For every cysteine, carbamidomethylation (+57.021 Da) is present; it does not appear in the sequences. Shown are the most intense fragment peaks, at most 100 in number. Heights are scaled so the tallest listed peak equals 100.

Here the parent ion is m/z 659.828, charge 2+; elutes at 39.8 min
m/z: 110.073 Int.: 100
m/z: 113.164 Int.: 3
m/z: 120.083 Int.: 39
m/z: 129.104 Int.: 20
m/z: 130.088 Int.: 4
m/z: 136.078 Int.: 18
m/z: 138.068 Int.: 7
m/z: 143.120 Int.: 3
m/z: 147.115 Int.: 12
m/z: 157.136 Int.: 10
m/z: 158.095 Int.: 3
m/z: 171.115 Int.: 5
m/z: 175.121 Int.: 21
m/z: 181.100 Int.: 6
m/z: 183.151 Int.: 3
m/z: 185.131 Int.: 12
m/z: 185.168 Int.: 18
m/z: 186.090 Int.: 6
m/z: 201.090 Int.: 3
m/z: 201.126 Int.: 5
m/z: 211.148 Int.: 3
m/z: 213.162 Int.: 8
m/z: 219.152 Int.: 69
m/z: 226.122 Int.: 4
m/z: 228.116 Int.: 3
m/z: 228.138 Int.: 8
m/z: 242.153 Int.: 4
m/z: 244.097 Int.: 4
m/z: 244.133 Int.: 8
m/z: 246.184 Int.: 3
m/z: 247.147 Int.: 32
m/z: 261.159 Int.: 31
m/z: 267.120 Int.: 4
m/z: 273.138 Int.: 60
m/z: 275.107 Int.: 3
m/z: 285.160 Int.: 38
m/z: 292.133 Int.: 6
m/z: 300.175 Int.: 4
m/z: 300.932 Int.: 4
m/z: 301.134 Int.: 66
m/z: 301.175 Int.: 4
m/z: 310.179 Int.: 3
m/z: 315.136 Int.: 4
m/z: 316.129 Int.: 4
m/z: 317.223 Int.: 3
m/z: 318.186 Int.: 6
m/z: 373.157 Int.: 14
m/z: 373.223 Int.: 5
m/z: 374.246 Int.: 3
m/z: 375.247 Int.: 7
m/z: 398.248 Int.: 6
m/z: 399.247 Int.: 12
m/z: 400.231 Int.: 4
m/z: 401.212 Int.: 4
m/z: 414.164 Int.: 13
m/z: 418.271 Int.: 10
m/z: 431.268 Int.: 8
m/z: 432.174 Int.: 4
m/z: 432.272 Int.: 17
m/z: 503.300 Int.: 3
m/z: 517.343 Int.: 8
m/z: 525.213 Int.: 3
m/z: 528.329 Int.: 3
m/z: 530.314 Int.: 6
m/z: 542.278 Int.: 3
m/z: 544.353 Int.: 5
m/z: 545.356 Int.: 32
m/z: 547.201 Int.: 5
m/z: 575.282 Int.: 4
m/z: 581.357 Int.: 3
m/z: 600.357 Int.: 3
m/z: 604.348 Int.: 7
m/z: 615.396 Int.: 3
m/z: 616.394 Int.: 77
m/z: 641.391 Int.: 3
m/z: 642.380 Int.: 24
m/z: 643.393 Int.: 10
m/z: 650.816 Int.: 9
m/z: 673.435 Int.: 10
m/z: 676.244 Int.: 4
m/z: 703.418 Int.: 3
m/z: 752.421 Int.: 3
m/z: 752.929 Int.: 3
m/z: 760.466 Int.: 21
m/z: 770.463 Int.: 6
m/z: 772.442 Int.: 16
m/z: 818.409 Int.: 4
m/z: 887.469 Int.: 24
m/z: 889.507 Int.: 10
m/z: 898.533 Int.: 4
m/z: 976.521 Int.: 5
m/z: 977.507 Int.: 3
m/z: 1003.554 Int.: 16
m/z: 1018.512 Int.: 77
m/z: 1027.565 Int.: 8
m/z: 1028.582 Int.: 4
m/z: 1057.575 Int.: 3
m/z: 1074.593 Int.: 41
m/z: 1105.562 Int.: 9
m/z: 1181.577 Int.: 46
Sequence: HYMDEINQLR (90%)
Formula: C56H87N17O18S | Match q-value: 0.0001 | Protein match: Pyruvate:ferredoxin (Flavodoxin) oxidoreductase (nifJ, A0AAW8R9F2) | Order not fixed by the main ion series: N7-L9
Peaks accounted for: 175.121 = y1 | 530.314 = y4 | 643.393 = y5 | 772.442 = y6 | 887.469 = y7 | 1018.512 = y8 | 1181.577 = y9 | 301.134 = b2 | 432.174 = b3 | 547.201 = b4 | 676.244 = b5 | 158.095 = y1-NH3 | 414.164 = b3-H2O | 273.138 = a2 | 650.816 = prec-H2O++ | 110.073 = imm. H | 136.078 = imm. Y
Further peaks fit a co-eluting peptide: YQEQGINLPTR (2+, m/z 659.85): 292.133 = b2 | 373.223 = y3 | 600.357 = y5 | 770.463 = y7 | 1027.565 = y9

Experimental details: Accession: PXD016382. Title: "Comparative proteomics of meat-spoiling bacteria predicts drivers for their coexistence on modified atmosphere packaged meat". Conditions of this sample: material: bacterial cells; medium: meat simulation medium; time: exponential growth phase. The peptides result from digestion with trypsin. Acquisition: HCD on Q Exactive HF-X.